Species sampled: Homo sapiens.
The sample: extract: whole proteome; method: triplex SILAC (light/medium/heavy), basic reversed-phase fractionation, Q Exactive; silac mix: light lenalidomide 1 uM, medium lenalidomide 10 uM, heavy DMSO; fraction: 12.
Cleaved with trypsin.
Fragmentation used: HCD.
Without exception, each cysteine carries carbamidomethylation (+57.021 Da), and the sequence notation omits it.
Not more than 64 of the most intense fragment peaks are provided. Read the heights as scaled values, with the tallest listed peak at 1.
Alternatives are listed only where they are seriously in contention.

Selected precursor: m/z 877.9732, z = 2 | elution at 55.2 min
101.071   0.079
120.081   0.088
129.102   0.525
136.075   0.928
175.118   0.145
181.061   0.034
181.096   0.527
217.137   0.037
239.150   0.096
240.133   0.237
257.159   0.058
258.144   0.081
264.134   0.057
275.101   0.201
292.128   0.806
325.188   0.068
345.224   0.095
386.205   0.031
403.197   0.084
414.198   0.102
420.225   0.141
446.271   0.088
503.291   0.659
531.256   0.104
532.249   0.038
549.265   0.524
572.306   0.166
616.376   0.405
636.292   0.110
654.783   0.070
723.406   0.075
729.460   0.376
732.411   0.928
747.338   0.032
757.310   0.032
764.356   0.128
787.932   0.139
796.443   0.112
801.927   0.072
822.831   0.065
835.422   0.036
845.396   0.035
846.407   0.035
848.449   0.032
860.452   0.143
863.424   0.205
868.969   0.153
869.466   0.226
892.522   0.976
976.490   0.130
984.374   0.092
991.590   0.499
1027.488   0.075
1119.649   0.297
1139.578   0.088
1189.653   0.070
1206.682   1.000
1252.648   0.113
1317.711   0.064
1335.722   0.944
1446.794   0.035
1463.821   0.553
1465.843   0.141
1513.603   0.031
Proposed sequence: YQKESQVYLLGTGLR (very strong, 99%)
PTMs: none | Chemical formula: C79H127N21O24 | Mass error: -2.5 ppm | Explained intensity: 81% | Protein: Lymphocyte cytosolic protein 2 (LCP2, Q13094) | Residues: 476-490 | Order taken from the database: G13-L14
Assignments:
ion	m/z
y1	175.118
y3	345.224
y4	446.271
y5	503.291
y6	616.376
y7	729.460
y8	892.522
y9	991.590
y10	1119.649
y11	1206.682
y12	1335.722
y13	1463.821
y13++	732.411
y14++	796.443
b2	292.128
b3	420.225
b4	549.265
b5	636.292
b6	764.356
b7	863.424
b9	1139.578
b10	1252.648
y11-NH3	1189.653
y12-H2O	1317.711
y13-NH3	1446.794
y13-H2O++	723.406
y14-NH3++	787.932
b2-NH3	275.101
b3-NH3	403.197
b4-H2O	531.256
a2	264.134
p-H2O++	868.969
p-NH3++	869.466
int(KE-H2O)	240.133
int(QK)	257.159
int(KE)	258.144
int(QKE)	386.205
imm(Q)	101.071
imm(Y)	136.075